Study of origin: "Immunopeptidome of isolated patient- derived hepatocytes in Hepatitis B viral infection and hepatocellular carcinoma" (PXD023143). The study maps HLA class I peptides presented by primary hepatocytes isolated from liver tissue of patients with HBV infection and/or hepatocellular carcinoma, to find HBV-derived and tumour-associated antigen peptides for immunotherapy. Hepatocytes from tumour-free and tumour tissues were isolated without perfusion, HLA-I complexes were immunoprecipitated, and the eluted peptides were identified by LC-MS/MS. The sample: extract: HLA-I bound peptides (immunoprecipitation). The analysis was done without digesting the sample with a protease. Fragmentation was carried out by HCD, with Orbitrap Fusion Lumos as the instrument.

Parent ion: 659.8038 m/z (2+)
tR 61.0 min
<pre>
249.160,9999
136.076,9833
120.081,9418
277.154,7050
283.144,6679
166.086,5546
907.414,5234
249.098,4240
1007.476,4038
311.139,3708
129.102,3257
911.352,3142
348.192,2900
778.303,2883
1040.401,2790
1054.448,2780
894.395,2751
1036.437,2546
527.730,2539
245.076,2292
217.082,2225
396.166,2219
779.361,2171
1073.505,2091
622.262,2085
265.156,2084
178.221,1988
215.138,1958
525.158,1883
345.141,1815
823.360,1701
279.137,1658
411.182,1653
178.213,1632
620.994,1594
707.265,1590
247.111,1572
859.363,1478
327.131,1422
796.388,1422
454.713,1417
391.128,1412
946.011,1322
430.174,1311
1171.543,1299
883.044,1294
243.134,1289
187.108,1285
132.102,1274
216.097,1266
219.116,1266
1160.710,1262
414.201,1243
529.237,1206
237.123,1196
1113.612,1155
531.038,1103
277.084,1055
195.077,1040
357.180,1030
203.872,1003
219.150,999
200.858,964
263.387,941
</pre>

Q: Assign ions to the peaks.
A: 120.08: imm. F, 136.08: imm. Y, 166.09: y_1, 249.16: a_2, 265.16: y_2, 277.15: b_2, 327.13: internal QTD-H2O, 345.14: internal QTD, 348.19: b_3, 391.13: internal DQM(ox), 779.36: b_7, 907.41: b_8, 1036.44: b_9-H2O, 1054.45: b_9

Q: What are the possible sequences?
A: IYASQTDQM(ox)VF
Estimated confidence: 0.99